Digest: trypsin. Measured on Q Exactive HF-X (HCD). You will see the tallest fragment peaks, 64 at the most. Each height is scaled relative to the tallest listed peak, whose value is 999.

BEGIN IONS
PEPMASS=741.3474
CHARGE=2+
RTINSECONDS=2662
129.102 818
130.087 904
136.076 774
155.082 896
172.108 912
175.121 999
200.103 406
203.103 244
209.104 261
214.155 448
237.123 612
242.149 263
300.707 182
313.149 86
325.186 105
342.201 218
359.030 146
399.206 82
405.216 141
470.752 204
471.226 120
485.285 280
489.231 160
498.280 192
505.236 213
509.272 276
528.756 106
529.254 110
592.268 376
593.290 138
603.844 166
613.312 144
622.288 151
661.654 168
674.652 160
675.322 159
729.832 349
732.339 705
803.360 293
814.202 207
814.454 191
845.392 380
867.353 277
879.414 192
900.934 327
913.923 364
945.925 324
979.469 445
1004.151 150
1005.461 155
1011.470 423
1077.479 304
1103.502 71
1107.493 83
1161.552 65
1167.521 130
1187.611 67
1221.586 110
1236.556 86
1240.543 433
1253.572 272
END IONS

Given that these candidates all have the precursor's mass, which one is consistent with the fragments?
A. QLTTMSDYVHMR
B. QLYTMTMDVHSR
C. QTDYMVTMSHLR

B, which is QLYTMTMDVHSR.

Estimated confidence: 99%
Peak assignments:
136.076	immonium Y
175.121	y1+
214.155	a2+
242.149	b2+
399.206	y3+
405.216	b3+
489.231	b4-NH3+
498.280	y4+
613.312	y5+
732.339	parent-H2O++
845.392	y7+
1077.479	y9+
1240.543	y10+